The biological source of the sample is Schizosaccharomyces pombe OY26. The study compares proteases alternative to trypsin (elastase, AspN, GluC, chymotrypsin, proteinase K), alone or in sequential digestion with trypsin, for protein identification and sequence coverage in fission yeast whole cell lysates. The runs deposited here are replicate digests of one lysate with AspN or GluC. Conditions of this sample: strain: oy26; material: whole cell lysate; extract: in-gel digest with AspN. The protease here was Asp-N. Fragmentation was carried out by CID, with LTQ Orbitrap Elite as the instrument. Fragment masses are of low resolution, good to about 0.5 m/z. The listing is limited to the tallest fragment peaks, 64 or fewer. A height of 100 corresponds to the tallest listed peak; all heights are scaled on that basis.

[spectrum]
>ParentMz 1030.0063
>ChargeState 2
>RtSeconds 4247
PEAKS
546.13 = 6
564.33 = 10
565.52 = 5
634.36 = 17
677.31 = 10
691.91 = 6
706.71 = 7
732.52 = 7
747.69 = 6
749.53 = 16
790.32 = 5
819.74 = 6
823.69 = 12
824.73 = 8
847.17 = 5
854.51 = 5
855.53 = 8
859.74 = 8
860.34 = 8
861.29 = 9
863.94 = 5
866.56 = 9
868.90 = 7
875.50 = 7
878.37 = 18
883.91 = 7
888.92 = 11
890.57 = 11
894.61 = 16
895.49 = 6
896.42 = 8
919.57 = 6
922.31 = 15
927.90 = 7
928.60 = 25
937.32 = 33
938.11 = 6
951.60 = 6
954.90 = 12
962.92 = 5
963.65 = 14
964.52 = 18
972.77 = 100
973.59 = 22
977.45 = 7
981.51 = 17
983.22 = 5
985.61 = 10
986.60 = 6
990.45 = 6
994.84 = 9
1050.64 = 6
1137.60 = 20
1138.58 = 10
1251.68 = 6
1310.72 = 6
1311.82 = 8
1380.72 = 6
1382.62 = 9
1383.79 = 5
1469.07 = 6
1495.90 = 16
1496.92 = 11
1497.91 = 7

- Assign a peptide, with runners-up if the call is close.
  DAPGHRDFIKNMITGTSQA, secure

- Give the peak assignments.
  972.77 (y_18++); 937.32 (y_17++); 1137.60 (b_10); 878.37 (b_8-H2O); 634.36 (b_6); 981.51 (a_9); 1495.90 (b_13); 749.53 (b_7); 922.31 (y_9); 963.65 (y_18-H2O++); 1496.92 (b_13 isotope); 1138.58 (b_10 isotope); 564.33 (y_6); 985.61 (b_18++); 677.31 (y_7); 1382.62 (b_12); 860.34 (y_15++); 896.42 (b_8); 732.52 (b_7-NH3); 1310.72 (y_12); 1251.68 (b_11); 1050.64 (y_10); 1383.79 (b_12 isotope)

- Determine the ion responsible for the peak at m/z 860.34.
  m/z 860.34 is labelled y_15++, which refers to the last 15 residues (HRDFIKNMITGTSQA), charge 2+.